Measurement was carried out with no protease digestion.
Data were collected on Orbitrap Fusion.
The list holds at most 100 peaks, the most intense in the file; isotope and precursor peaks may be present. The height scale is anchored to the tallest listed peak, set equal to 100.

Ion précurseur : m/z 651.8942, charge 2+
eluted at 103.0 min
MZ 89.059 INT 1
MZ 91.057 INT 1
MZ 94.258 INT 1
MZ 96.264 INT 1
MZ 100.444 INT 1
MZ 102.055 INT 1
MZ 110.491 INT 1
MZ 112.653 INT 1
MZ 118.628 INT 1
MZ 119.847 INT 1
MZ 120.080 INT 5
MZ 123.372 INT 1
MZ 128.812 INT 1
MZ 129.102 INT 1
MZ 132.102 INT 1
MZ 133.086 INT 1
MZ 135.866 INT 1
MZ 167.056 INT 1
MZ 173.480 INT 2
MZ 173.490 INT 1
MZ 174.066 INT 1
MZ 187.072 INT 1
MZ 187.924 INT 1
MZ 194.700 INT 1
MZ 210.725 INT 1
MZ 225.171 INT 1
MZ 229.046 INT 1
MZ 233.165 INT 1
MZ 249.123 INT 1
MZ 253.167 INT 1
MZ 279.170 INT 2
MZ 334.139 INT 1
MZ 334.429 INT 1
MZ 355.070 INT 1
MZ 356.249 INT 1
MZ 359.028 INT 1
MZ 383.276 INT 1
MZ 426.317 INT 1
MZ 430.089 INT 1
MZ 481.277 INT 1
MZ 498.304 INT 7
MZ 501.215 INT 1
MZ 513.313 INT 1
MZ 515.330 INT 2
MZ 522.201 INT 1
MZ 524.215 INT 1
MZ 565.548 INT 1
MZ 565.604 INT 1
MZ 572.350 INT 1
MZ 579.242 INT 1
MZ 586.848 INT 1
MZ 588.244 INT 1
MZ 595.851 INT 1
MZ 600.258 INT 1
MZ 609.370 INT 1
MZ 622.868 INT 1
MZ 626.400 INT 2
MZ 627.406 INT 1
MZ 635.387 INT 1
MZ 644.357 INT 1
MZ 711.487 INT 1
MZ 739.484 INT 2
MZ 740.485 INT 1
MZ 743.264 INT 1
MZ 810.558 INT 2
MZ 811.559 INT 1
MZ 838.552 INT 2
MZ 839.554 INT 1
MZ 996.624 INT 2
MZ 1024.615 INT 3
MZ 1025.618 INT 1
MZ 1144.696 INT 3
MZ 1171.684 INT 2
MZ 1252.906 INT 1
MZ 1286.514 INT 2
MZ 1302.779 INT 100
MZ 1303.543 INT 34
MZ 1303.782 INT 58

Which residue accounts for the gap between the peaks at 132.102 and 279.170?
The gap equals 147.068 and corresponds to phenylalanine (F), which has a residue mass of 147.068.

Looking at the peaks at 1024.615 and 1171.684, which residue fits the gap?
Subtraction gives 147.069, which matches the residue mass of phenylalanine (F) (147.068).

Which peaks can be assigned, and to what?
y1 at 132.102; y2 at 279.170; b3 at 383.276; b4 at 498.304; b5 at 626.400; b6 at 739.484; b7 at 838.552; b9 at 1024.615; b10 at 1171.684; b2-NH3 at 253.167; b4-NH3 at 481.277; b5-NH3 at 609.370; a6 at 711.487; a7 at 810.558; a9 at 996.624; parent at 1302.779; E immonium at 102.055; F immonium at 120.080; b5 isotope at 627.406; b6 isotope at 740.485; a7 isotope at 811.559; b7 isotope at 839.554; b9 isotope at 1025.618; parent isotope at 1303.782

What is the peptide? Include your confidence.
RLLDKLVGEFL (high)